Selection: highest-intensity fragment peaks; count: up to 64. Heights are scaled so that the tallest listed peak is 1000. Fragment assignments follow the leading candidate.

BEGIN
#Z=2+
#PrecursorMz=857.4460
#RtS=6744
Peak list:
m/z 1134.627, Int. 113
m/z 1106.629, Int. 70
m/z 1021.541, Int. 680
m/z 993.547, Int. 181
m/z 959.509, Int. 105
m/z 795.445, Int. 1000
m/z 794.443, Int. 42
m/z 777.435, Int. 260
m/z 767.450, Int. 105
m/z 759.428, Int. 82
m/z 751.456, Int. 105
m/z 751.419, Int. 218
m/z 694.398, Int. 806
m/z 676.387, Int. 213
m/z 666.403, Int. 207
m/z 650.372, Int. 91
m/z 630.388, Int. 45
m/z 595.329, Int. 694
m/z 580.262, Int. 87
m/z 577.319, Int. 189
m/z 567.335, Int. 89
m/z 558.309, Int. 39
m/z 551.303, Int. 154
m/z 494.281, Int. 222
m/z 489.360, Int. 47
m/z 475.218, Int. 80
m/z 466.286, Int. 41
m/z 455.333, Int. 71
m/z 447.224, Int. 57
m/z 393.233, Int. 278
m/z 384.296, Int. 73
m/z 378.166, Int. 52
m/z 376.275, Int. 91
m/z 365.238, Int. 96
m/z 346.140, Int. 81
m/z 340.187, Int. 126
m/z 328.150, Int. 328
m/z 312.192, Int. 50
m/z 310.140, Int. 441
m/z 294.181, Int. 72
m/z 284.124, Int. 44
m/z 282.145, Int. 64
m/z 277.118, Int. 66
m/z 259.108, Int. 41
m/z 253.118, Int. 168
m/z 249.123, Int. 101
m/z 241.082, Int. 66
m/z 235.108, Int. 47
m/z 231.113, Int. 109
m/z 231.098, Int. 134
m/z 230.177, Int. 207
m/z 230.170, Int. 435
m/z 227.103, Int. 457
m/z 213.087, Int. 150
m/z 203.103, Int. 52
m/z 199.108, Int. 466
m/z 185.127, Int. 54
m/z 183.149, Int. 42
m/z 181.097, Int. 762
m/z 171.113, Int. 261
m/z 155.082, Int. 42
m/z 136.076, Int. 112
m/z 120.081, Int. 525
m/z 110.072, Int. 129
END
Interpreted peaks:
253.118,y2
580.262,y5
393.233,b1
494.281,b2
595.329,b3
694.398,b4
795.445,b5
1021.541,b7
1134.627,b8
235.108,y2-H2O
577.319,b3-H2O
676.387,b4-H2O
777.435,b5-H2O
365.238,a1
466.286,a2
567.335,a3
666.403,a4
767.450,a5
993.547,a7
1106.629,a8
171.113,TP-CO internal
181.097,TP-H2O internal
199.108,TP internal
203.103,TT internal
213.087,TE-H2O internal
227.103,PE internal
231.098,TE internal
249.123,EF-CO internal
259.108,EF-H2O internal
277.118,EF internal
294.181,LPT-H2O internal
310.140,TPE-H2O internal
312.192,LPT internal
328.150,TPE internal
340.187,PEL internal
378.166,TEF internal
475.218,PTEF internal
120.081,F immonium
136.076,Y immonium
230.170,tag ion
ID: (+229.16)-YTTVTPELPTEFS
Conf.: secure
Calculated monoisotopic mass: 1712.8712 Da
Mass error: +3.7 ppm
Cleavages seen: 8 of 12
Organism: Homo sapiens

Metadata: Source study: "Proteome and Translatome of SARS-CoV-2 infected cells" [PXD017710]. Organism(s): Homo sapiens. Conditions of this sample: run type: fraction series; material: cells; fraction: 3. Enzyme used for proteolysis: trypsin. Precursors were fragmented using HCD; instrument: Q Exactive HF.